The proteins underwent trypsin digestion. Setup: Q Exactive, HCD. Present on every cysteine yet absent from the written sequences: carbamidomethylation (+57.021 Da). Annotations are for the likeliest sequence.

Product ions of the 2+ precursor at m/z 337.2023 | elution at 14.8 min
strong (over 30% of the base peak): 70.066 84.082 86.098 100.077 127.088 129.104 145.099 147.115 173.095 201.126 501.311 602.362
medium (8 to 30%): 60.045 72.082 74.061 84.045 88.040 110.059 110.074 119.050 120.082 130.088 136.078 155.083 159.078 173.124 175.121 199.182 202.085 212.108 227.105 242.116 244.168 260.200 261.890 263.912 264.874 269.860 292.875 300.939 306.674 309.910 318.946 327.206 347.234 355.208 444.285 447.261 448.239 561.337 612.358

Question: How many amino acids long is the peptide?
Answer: The peptide has 7 residues.

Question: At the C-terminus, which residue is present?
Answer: Lysine (K).

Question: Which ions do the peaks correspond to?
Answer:
  147.115 y1 +K
  260.200 y2 +I
  347.234 y3 +S
  444.285 y4 +P
  501.311 y5 +G
  602.362 y6 +T
  173.095 b2 +AT
  129.104 y1-H2O
  130.088 y1-NH3
  155.083 b2-H2O
  212.108 b3-H2O
  145.099 a2
  159.078 internal TG
  201.126 internal SI
  242.116 internal GPS
  60.045 Imm-S
  70.066 Imm-P
  74.061 Imm-T
  84.082 Imm-K-NH3
  86.098 Imm-L/I

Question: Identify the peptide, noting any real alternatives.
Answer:
* ATGPSIK	99%

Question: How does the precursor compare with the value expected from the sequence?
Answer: Theory gives m/z 337.1976; the error is then +13.9 ppm.

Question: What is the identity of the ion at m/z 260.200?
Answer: The signal at m/z 260.200 corresponds to y2, namely the last 2 residues (IK), charge 1+.

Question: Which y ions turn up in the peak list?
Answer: y1, y2, y3, y4, y5 and y6.